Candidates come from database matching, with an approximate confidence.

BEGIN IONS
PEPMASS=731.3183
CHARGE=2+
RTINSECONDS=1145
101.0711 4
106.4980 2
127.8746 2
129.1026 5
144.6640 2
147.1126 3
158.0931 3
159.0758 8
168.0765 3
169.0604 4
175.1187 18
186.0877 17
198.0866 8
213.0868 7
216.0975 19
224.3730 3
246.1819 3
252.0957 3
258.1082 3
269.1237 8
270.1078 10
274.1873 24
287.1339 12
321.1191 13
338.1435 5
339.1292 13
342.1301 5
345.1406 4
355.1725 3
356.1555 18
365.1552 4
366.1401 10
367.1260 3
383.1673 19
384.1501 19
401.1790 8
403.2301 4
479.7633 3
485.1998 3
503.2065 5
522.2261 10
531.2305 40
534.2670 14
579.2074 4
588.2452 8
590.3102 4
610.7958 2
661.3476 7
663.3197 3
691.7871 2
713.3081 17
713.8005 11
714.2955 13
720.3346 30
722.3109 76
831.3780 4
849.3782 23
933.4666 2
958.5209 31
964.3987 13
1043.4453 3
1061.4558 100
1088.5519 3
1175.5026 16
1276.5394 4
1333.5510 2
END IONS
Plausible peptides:
1) QGTNPDEGEMEVR	0.99
Elemental formula: C57H92N18O25S | Error: +1.3 ppm | Intensity explained: 73% | Bond coverage: 12 of 12 | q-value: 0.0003 | Taxon: Psylliodes chrysocephalus
Fragment assignments:
y1	175.1187
y2	274.1873
y3	403.2301
y4	534.2670
y5	663.3197
y6	720.3346
y7	849.3782
y8	964.3987
y9	1061.4558
y9²⁺	531.2305
y10	1175.5026
y10²⁺	588.2452
y11	1276.5394
y12	1333.5510
b2	186.0877
b3	287.1339
b4	401.1790
y7-H2O	831.3780
y9-H2O	1043.4453
y9-H2O²⁺	522.2261
b2-H2O	168.0765
b2-NH3	169.0604
b3-H2O	269.1237
b3-NH3	270.1078
b4-H2O	383.1673
b4-NH3	384.1501
a1	101.0711
a2	158.0931
parent-H2O²⁺	722.3109
int. GT	159.0758
int. TN-H2O	198.0866
int. PD	213.0868
int. TN	216.0975
int. PDE	342.1301

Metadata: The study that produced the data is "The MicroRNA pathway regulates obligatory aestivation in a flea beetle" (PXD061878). Sampled organism(s): Psylliodes chrysocephalus. Recorded for this sample: material: whole body, adult females (pool of 4). Protease used: trypsin. Peptides were fragmented with HCD and the spectra were recorded on Q Exactive.